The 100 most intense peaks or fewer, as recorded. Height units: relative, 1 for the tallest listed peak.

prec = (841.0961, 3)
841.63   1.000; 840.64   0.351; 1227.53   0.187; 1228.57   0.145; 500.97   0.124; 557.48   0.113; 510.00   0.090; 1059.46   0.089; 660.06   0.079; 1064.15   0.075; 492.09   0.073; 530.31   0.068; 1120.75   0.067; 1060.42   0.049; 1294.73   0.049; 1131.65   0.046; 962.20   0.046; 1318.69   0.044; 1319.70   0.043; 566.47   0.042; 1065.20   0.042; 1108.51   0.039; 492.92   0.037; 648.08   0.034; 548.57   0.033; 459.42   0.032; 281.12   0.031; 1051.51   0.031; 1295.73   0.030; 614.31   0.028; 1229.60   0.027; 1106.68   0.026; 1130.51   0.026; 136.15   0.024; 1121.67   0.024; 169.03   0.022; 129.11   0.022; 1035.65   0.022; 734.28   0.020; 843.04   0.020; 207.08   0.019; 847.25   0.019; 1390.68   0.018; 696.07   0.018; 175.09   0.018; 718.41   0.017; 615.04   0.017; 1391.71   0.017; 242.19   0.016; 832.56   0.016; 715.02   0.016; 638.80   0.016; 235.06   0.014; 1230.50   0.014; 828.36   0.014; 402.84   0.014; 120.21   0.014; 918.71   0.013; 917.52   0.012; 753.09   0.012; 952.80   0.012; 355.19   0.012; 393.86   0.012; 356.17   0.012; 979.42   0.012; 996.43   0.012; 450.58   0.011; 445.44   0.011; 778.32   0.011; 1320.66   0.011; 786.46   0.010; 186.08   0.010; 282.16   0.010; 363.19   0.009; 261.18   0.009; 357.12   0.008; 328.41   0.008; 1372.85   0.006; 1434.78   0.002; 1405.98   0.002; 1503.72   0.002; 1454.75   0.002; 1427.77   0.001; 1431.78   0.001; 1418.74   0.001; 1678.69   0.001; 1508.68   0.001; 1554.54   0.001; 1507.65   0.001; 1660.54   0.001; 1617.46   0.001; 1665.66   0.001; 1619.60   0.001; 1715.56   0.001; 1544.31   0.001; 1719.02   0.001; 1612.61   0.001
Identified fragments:
136.15	immonium Y
175.09	y1
402.84	b7^2
459.42	b8^2
510.00	b9^2
530.31	y9^2
566.47	b10^2
614.31	y11^2
638.80	b11-H2O^2
648.08	b11^2
696.07	y12^2
718.41	y6
786.46	b7-H2O
847.25	y7
917.52	b8
1059.46	y9
1060.42	y9 isotope
1130.51	y10
1131.65	b10
1227.53	y11
1228.57	y11 isotope
1294.73	b11
1295.73	b11 isotope
1390.68	y12
1503.72	y13
Potential peptides:
#1 QHRAPTLLTLYPAPDEDEAVER [99%]
Calculated mass: 2520.2609 Da
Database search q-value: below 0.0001
Order not shown by the fragments: Q1-L7, P14-D15, D17-E21

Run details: Sample origin: Mus musculus. Experimental condition: strain: TX1072 female embryonic stem cell line or derived clone; material: embryonic stem cell nuclear extract; extract: anti-FLAG immunoprecipitation, on-bead digest. Proteins were digested with trypsin. Acquisition details: instrument Orbitrap Fusion, fragmentation HCD. Fragment m/z values are accurate only to about 0.5.